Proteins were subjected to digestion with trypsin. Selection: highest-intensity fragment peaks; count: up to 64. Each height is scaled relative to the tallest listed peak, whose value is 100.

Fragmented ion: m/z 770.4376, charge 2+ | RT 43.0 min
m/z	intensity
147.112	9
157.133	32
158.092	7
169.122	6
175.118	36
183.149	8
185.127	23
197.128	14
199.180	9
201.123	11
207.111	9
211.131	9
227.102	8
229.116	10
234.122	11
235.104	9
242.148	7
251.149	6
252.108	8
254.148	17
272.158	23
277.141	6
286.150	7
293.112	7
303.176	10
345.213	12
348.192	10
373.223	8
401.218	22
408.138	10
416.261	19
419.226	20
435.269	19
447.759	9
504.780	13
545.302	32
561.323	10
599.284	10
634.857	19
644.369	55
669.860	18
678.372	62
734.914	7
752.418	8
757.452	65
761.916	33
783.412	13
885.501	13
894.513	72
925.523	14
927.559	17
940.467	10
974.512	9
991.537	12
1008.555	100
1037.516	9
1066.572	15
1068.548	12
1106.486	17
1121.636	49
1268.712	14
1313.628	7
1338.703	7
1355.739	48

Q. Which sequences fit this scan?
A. AISFLNHLVEIQR
Assignment confidence: 0.99

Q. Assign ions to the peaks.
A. 175.118 (y1+), 303.176 (y2+), 416.261 (y3+), 545.302 (y4+), 644.369 (y5+), 757.452 (y6+), 894.513 (y7+), 447.759 (y7++), 1008.555 (y8+), 504.780 (y8++), 1121.636 (y9+), 561.323 (y9++), 1268.712 (y10+), 634.857 (y10++), 1355.739 (y11+), 678.372 (y11++), 734.914 (y12++), 185.127 (b2+), 272.158 (b3+), 419.226 (b4+), 783.412 (b7+), 158.092 (y1-NH3+), 286.150 (y2-NH3+), 991.537 (y8-NH3+), 1338.703 (y11-NH3+), 669.860 (y11-NH3++), 254.148 (b3-H2O+), 401.218 (b4-H2O+), 157.133 (a2+), 761.916 (parent-NH3++), 201.123 (internal-IS), 229.116 (internal-VE), 242.148 (internal-IQ), 251.149 (internal-HL), 252.108 (internal-NH), 348.192 (internal-ISF)